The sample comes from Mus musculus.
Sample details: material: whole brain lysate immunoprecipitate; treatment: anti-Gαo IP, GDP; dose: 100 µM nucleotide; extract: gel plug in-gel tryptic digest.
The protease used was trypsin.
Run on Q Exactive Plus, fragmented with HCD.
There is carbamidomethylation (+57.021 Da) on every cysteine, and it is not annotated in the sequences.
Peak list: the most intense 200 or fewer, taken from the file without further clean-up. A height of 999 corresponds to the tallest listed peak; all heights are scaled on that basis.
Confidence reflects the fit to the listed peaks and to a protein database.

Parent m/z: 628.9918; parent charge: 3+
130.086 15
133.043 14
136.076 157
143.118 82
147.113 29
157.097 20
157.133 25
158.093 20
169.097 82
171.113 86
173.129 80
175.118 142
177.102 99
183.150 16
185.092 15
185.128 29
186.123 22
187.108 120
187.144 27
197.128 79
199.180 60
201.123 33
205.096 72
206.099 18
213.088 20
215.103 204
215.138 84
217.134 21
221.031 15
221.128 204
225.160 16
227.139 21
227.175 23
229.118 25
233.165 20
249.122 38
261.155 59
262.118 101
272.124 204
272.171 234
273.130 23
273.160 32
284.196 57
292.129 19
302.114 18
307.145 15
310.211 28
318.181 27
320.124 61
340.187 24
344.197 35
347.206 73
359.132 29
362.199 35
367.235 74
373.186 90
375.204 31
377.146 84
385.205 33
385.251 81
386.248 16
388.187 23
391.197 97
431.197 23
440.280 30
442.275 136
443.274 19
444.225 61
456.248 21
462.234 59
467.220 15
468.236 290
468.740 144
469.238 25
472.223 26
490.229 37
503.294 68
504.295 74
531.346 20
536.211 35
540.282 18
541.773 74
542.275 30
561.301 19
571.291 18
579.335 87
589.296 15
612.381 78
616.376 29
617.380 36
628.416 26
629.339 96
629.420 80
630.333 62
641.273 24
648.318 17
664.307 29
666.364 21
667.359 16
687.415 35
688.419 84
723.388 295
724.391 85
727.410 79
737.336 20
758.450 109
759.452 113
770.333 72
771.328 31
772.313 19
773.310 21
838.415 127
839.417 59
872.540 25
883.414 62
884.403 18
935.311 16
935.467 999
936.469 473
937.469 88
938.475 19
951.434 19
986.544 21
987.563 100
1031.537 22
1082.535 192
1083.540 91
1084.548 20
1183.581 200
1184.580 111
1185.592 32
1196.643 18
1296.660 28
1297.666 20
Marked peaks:
| m/z | ion |
|---|---|
| 175.12 | y1 +R |
| 272.17 | y2 +P |
| 385.25 | y3 +I |
| 442.28 | y4 +G |
| 579.34 | y5 +H |
| 666.36 | y6 +S |
| 723.39 | y7 +G |
| 362.20 | y7^2+ |
| 838.42 | y8 +D |
| 935.47 | y9 +P |
| 468.24 | y9^2+ |
| 1082.54 | y10 +F |
| 541.77 | y10^2+ |
| 1183.58 | y11 +T |
| 1296.66 | y12 +L |
| 215.10 | b2 +VD |
| 272.12 | b3 +G |
| 589.30 | b6 +FGL |
| 158.09 | y1-NH3 |
| 571.29 | b6-H2O |
| 187.11 | a2 |
| 561.30 | a6 |
| 143.12 | internal GL-CO |
| 171.11 | internal GL |
| 177.10 | internal GF-CO |
| 185.09 | internal PD-CO |
| 187.14 | internal LT-CO |
| 197.13 | internal LT-H2O |
| 199.18 | internal LL-CO |
| 205.10 | internal GF |
| 213.09 | internal PD |
| 215.14 | internal LT |
| 221.13 | internal TF-CO |
| 227.18 | internal LL |
| 249.12 | internal TF |
| 262.12 | internal GFG |
| 284.20 | internal GLL |
| 318.18 | internal FGL |
| 320.12 | internal DGF |
| 375.20 | internal GFGL |
| 377.15 | internal DGFG |
| 206.10 | internal GF iso1 |
| 273.13 | b3 iso1 |
| 468.74 | y9^2+ iso1 |
| 469.24 | y9^2+ iso2 |
| 542.28 | y10^2+ iso1 |
| 724.39 | y7 iso1 |
| 839.42 | y8 iso1 |
| 936.47 | y9 iso1 |
| 937.47 | y9 iso2 |
| 938.48 | y9 iso3 |
| 1083.54 | y10 iso1 |
| 1084.55 | y10 iso2 |
| 1184.58 | y11 iso1 |
| 1185.59 | y11 iso2 |
| 1297.67 | y12 iso1 |
Proposed peptides:
- VDGFGLLTFPDGSHGIPR [99%]
Modifications: none | Matched intensity: 65% | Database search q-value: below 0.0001 | Source protein: MORN repeat-containing protein 4 (Morn4, Q6PGF2) | Position in protein: 94-111 | Observed mass: 1883.954 Da